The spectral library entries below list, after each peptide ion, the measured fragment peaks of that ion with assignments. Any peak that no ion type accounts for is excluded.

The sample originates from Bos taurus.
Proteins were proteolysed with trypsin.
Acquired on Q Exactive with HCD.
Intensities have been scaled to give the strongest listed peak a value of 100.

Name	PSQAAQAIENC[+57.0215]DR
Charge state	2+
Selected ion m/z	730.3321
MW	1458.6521
    Peak m/z     Relative          ion
     157.097         12.4          a2+
     167.080          5.7      b2-H2O+
     175.119         24.9          y1+
     185.092         13.1          b2+
     185.128          6.4      int(AI)
     200.103          9.2      int(QA)
     216.098          7.6      int(SQ)
     271.139         13.1     int(QAA)
     287.136         11.5     int(SQA)
     295.140         36.7      b3-H2O+
     313.151         38.7          b3+
     356.193          6.0          a4+
     384.188         34.8          b4+
     427.232         10.5          a5+
     437.212         11.6      b5-H2O+
     450.176          6.2          y3+
     455.225         23.1          b5+
     564.219         30.1          y4+
     583.285         20.4          b6+
     629.283         12.0    y11-H2O++
     638.290          8.6        y11++
     654.319         18.7          b7+
     693.261         50.4          y5+
     721.331         30.3   prec-H2O++
     767.406          8.4          b8+
     806.346         66.0          y6+
     877.383         97.7          y7+
     988.419         17.6      y8-NH3+
    1005.443         68.9          y8+
    1076.483        100.0          y9+
    1147.525         57.3         y10+
    1275.579          8.0         y11+
    1362.610         23.1         y12+
END
Reliability: confident

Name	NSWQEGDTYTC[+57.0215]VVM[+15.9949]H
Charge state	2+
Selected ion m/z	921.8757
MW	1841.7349
    Peak m/z     Relative          ion
     156.077         25.4          y1+
     159.092        100.0   W immonium
     174.088          8.7          a2+
     202.083         11.1          b2+
     239.112          6.6    y2-CH4SO+
     258.109         10.4      int(QE)
     274.120          7.7      int(SW)
     303.112         23.6          y2+
     315.146         28.9      int(WQ)
     370.151         23.1      b3-H2O+
     371.139          6.8      b3-NH3+
     388.162         44.4          b3+
     402.181         32.7          y3+
     444.187          9.5     int(WQE)
     498.208          5.5      b4-H2O+
     499.197          9.5      b4-NH3+
     501.251          8.8          y4+
     516.216          9.8          b4+
     628.235          5.8      b5-NH3+
     645.261         10.5          b5+
     661.277         14.7          y5+
     719.292         10.1    y12-H2O++
     762.325         29.0          y6+
     821.338          5.3        y13++
     925.392         17.7          y7+
    1026.437         17.6          y8+
    1134.488         24.1   y10-CH4SO+
    1141.463          6.1          y9+
    1198.491         38.3         y10+
    1263.527         13.3   y11-CH4SO+
    1309.518         13.8     y11-H2O+
    1327.536         30.1         y11+
    1438.573         23.7     y12-NH3+
END
Reliability: confident

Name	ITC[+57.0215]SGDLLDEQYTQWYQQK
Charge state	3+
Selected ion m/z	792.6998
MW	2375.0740
    Peak m/z     Relative          ion
     147.113         46.5          y1+
     159.092         76.0   W immonium
     187.144         24.7          a2+
     201.123         29.6   int(DL-CO)
     215.139         45.7          b2+
     229.119         36.5      int(DL)
     245.077         52.9      int(DE)
     258.109         21.6      int(EQ)
     258.145         30.2      y2-NH3+
     275.171         37.2          y2+
     385.219         34.9      y3-H2O+
     386.202         28.3      y3-NH3+
     403.230         18.3          y3+
     566.292         77.9          y4+
     628.293         15.8     y9-NH3++
     634.250         35.7          b6+
     729.322         21.4      b7-H2O+
     747.331         29.2          b7+
     752.373        100.0          y5+
     860.416         17.9          b8+
     863.393         27.3      y6-NH3+
     880.422         63.7          y6+
     975.437         22.8          b9+
     981.478         87.9          y7+
    1144.539         60.7          y8+
    1232.540         31.8         b11+
END
Reliability: confident

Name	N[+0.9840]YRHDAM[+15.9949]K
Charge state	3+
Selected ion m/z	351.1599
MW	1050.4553
    Peak m/z     Relative          ion
     147.113         83.6          y1+
     344.145         52.9         b5++
     379.664         63.0         b6++
     407.204         12.8          a3+
     435.200         25.3          b3+
     462.204         61.0      y4-H2O+
     572.256         22.6          b4+
     659.288         18.6          a5+
     687.286        100.0          b5+
     758.317         28.9          b6+
END
Reliability: fairly confident

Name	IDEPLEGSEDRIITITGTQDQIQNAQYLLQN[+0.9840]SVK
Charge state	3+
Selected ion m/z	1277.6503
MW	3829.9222
    Peak m/z     Relative          ion
     147.113         17.3          y1+
     229.118         13.5          b2+
     246.181         16.7          y2+
     333.214         29.7          y3+
     340.187         11.0     int(EPL)
     448.240        100.0          y4+
     455.218          9.8          b4+
     558.285         12.3      y5-H2O+
     559.272         29.6      y5-NH3+
     576.299         68.5          y5+
     689.384         81.6          y6+
     697.338         12.6          b6+
     775.884          8.3    b14-H2O++
     802.468         61.0          y7+
     965.529         63.9          y8+
    1075.536         14.7        y19++
    1076.561         24.1      y9-NH3+
    1093.594         40.4          y9+
    1156.571          9.8        b21++
    1164.625         38.8         y10+
    1213.106          9.6        b22++
    1241.574         10.5         b11+
    1354.663         24.1         b12+
    1389.716         31.2     y12-NH3+
    1406.723         71.0         y12+
    1439.733          9.9         a13+
    1467.740         55.0         b13+
    1519.822         21.6         y13+
    1567.794         15.3        y28++
    1681.858         53.5         b15+
    1762.901         13.5         y15+
    1763.901         19.7    y15+ iso1
    1782.932         25.8         b16+
    2049.010          8.2         y18+
END
Reliability: confident